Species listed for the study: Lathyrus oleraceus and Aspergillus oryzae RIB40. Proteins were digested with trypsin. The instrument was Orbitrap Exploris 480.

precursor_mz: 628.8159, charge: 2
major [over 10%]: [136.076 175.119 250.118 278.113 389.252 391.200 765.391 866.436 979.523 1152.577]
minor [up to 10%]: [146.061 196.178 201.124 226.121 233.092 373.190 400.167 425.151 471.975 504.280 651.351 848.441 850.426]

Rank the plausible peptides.
1. NYITNFDTLR	99%

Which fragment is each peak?
136.08 → imm(Y)
175.12 → y1
250.12 → a2
278.11 → b2
373.19 → b3-18
389.25 → y3
391.20 → b3
504.28 → y4
651.35 → y5
765.39 → y6
848.44 → y7-18
866.44 → y7
979.52 → y8